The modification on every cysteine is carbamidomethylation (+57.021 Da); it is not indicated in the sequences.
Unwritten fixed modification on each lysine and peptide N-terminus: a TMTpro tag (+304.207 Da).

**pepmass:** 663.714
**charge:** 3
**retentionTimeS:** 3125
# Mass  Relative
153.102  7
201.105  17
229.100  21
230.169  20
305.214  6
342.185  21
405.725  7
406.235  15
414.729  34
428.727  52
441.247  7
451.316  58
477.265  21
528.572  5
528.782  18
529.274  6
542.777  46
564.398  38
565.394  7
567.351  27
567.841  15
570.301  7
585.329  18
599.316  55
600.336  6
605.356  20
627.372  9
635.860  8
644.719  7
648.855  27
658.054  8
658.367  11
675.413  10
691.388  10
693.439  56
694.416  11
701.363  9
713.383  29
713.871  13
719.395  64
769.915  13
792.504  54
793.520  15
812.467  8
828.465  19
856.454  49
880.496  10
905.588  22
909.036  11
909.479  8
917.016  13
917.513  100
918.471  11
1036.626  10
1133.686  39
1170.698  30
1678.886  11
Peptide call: TAQNHPMLVELK
Posterior probability: 99%
PTMs: only the fixed ones | Taxon: Homo sapiens | Observed mass: 1988.120 Da | Residues whose order the peaks leave open: T1-Q3
Marked peaks:
m/z 451.316: y1+
m/z 564.398: y2+
m/z 693.439: y3+
m/z 792.504: y4+
m/z 905.588: y5+
m/z 1036.626: y6+
m/z 1133.686: y7+
m/z 567.351: y7++
m/z 605.356: b3+
m/z 719.395: b4+
m/z 856.454: b5+
m/z 428.727: b5++
m/z 477.265: b6++
m/z 542.777: b7++
m/z 599.316: b8++
m/z 648.855: b9++
m/z 713.383: b10++
m/z 769.915: b11++
m/z 627.372: y8-NH3++
m/z 658.054: p-NH3+++
m/z 201.105: internal-PM-CO
m/z 229.100: internal-PM
m/z 342.185: internal-PML
m/z 441.247: internal-PMLV
m/z 305.214: whole tag

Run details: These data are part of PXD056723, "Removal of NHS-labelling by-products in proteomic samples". Species in the dataset: Homo sapiens and Bos taurus. The sample: strain: Expi293; material: cell line tryptic peptides; treatment: Tris quench. Digested with trypsin. Instrument = Orbitrap Ascend; fragmentation = HCD.